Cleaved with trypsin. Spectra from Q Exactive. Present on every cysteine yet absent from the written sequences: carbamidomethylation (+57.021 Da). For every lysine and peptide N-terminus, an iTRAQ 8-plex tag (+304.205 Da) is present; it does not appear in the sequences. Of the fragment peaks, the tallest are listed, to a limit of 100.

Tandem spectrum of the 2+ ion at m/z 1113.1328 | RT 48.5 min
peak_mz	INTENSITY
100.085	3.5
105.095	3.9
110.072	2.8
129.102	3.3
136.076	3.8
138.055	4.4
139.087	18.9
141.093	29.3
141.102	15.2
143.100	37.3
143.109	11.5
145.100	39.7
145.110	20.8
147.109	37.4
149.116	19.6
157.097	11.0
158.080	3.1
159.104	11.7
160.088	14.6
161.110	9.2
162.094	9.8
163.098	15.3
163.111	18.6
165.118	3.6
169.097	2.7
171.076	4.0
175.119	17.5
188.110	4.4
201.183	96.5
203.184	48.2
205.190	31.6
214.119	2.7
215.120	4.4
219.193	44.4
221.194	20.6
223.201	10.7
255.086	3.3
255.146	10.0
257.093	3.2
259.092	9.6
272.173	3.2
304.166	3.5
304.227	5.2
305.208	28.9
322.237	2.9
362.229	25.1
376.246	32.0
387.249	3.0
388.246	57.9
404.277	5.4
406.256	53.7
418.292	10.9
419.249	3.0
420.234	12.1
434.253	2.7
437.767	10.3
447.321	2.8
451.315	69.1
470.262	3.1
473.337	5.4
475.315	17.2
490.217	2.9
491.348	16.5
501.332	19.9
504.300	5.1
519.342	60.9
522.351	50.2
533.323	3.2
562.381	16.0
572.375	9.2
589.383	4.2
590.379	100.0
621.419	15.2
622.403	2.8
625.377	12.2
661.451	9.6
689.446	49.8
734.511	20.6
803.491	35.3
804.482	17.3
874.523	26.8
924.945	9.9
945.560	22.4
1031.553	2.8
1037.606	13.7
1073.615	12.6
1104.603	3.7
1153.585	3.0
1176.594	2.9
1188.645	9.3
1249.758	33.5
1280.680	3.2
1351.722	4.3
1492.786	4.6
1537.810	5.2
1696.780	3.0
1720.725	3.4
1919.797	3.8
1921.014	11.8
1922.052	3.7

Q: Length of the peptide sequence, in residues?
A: The peptide has 16 residues.

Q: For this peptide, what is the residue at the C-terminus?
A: That is lysine (K).

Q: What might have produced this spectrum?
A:
#1 TLAVNAAQDSTDLVAK: 0.99

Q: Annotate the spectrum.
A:
m/z 305.208: tag ion
m/z 406.256: b1
m/z 451.315: y1
m/z 491.348: a2
m/z 501.332: b2-H2O
m/z 519.342: b2
m/z 522.351: y2
m/z 562.381: a3
m/z 572.375: b3-H2O
m/z 590.379: b3
m/z 621.419: y3
m/z 661.451: a4
m/z 689.446: b4
m/z 734.511: y4
m/z 803.491: b5
m/z 874.523: b6
m/z 945.560: b7
m/z 1037.606: y7
m/z 1073.615: b8
m/z 1104.603: prec-NH3 2+
m/z 1188.645: b9
m/z 1280.680: y9
m/z 1351.722: y10

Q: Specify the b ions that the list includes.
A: b1, b2, b3, b4, b5, b6, b7, b8 and b9.

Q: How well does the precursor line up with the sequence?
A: Error in ppm: -0.6 (calculated m/z 1113.1335).